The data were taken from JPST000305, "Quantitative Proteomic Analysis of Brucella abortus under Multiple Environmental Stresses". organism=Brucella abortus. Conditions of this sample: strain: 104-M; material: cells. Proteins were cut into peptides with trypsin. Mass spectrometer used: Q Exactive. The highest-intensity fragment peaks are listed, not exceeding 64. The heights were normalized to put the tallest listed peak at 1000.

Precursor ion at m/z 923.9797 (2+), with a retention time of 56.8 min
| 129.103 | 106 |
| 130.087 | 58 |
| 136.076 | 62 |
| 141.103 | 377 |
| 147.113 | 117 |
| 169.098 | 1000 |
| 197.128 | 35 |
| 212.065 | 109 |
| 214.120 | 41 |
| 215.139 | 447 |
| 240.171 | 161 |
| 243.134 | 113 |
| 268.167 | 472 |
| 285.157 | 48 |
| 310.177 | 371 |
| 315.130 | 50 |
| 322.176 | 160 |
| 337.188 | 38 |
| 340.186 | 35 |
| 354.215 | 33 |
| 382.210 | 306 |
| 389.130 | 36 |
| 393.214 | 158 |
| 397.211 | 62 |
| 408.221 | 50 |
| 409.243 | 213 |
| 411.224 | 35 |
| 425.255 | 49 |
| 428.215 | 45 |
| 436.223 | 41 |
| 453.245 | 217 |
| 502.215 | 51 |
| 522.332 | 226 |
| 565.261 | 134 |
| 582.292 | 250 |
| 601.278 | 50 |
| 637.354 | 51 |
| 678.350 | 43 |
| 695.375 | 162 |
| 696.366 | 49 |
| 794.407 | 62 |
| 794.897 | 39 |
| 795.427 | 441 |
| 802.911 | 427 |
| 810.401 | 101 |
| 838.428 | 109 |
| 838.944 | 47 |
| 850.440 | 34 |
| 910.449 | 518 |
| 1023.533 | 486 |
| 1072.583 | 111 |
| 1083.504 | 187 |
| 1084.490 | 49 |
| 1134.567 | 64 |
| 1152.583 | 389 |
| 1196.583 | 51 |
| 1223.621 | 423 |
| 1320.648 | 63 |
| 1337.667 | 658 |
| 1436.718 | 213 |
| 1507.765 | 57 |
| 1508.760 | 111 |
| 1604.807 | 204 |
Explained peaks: 169.098 internal PA; 1337.667 y12; 910.449 y8; 1023.533 y9; 268.167 internal PAV; 215.139 a2; 795.427 y7; 802.911 y15++; 1223.621 y11; 1152.583 y10; 141.103 internal PA-CO; 310.177 y2; 382.210 internal PAVN; 582.292 internal PAVNAE; 522.332 y4; 453.245 internal PAVNA; 1436.718 y13; 409.243 y3; 1604.807 y15; 695.375 b7; 322.176 b3-H2O; 393.214 b4-H2O; 147.113 y1; 243.134 b2; 129.103 y1-H2O; 1134.567 y10-H2O; 1320.648 y12-NH3; 794.407 y15-NH3++; 136.076 Y immonium; 130.087 y1-NH3; 1507.765 y14; 637.354 y5; 315.130 internal NAE; 285.157 internal AVN; 428.215 internal NAEI; 678.350 b7-NH3; 214.120 internal VN; 389.130 internal DGTD; 411.224 b4; 340.186 b3; 850.440 y16-H2O++
Rank 1: EIPAVNAEIDGTDIVYK
Probability correct: 99%
Modified residues: none; Elemental formula: C82H131N19O29; Mass error: +4.8 ppm; Explained intensity: 85%; Cleavages seen: 14 of 16; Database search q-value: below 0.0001; Taxon: Brucella abortus